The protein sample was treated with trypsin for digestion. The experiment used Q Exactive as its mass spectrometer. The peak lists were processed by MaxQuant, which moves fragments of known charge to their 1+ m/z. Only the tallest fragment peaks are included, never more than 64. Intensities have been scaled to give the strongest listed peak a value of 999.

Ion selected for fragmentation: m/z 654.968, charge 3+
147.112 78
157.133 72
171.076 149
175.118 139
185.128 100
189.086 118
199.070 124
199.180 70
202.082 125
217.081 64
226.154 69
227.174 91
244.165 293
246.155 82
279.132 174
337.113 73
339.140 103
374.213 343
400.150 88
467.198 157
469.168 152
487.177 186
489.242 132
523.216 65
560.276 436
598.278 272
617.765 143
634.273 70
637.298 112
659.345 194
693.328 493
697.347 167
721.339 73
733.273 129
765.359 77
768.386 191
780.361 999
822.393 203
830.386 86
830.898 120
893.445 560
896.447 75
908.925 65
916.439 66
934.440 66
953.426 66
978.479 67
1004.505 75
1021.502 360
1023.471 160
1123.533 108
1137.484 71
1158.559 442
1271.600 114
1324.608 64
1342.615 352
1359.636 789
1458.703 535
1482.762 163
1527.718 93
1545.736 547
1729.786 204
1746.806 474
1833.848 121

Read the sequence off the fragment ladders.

In neutral form, the 3+ precursor at m/z 654.968 has a mass of 1961.882 Da.

Start at 19.018 (water plus a proton) and follow the y series from the C-terminus:
y1 175.118: +156.100 = R
y2 246.155: +71.037 = A
y3 374.213: +128.058 = Q
y4 489.242: +115.029 = D
y6 693.328: +204.086 = a gap that could be F + G
y7 780.361: +87.033 = S
y8 893.445: +113.084 = L/I
y9 1021.502: +128.057 = Q
y10 1158.559: +137.057 = H
y12 1359.636: +201.077 = a gap that could be N + S
y13 1458.703: +99.067 = V
y14 1545.736: +87.033 = S
y16 1746.806: +201.070 = a gap that could be N + S
y17 1833.848: +87.042 = S
Mass difference, last y ion to MH+: 129.04 = E

Together the steps give ES(201.070 Da)SV(201.077 Da)HQLS(204.086 Da)DQAR, with each open stretch written as its mass. Leu and Ile weigh the same, so both are written L.

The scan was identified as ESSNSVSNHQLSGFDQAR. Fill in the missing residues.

SN accounts for the 201.070 gap (calc. 201.075).
SN accounts for the 201.077 gap (calc. 201.075).
GF accounts for the 204.086 gap (calc. 204.090).
The whole peptide comes to 1961.883 Da, against 1961.882 measured.

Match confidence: very strong, 99%
Fragment annotation: 175.118 y(1), 189.086 a(2), 199.070 b(2)-H2O, 202.082 int(SN), 217.081 b(2), 246.155 y(2), 339.140 int(SNH), 374.213 y(3), 400.150 b(4)-H2O, 467.198 int(SNHQ), 487.177 b(5)-H2O, 489.242 y(4), 693.328 y(6), 721.339 y(13)-NH3++, 780.361 y(7), 830.386 y(15)++, 893.445 y(8), 1021.502 y(9), 1158.559 y(10), 1342.615 y(12)-NH3, 1359.636 y(12), 1458.703 y(13), 1527.718 y(14)-H2O, 1545.736 y(14), 1729.786 y(16)-NH3, 1746.806 y(16), 1833.848 y(17)